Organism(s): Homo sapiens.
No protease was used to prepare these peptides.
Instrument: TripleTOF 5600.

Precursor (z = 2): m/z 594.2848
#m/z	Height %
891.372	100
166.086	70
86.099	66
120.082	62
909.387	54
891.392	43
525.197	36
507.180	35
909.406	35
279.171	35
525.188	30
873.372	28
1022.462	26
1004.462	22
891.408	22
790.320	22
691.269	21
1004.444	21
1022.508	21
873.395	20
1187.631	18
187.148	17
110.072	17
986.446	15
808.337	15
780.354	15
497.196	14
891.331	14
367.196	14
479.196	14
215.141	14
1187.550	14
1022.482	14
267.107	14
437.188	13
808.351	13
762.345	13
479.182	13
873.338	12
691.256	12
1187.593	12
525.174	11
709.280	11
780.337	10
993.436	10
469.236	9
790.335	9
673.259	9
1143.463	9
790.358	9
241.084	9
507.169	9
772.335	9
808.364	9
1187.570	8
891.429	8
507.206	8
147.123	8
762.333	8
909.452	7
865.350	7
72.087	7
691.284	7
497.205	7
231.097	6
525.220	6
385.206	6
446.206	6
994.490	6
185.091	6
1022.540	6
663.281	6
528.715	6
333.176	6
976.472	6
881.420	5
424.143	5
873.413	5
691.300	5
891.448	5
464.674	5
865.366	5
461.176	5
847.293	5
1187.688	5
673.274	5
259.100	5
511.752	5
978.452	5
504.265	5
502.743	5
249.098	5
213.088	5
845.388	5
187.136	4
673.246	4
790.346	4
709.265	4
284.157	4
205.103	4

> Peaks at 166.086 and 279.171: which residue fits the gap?
The gap equals 113.085 and corresponds to leucine or isoleucine (L/I), which has a residue mass of 113.084.

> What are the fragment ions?
y1 +F (166.086); y2 +L (279.171); b4 (525.197); b6 +PS (709.280); b7 +V (808.351); b8 +T (909.387); b9 +L (1022.482); b9²⁺ (511.752); b2-H2O (241.084); b4-H2O (507.180); b6-H2O (691.269); b7-H2O (790.335); b8-H2O (891.392); b9-H2O (1004.462); b9-H2O²⁺ (502.743); a2 (231.097); a7 (780.354); a9 (994.490); internal PSVT (385.206); immonium L/I (86.099); immonium H (110.072); immonium F (120.082)

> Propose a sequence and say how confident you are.
1. EEEHPSVTLF: confident

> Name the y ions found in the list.
y1 and y2.

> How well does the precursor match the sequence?
The deviation from the calculated m/z of 594.2826 is +3.7 ppm.

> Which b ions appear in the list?
b4, b6, b7, b8 and b9.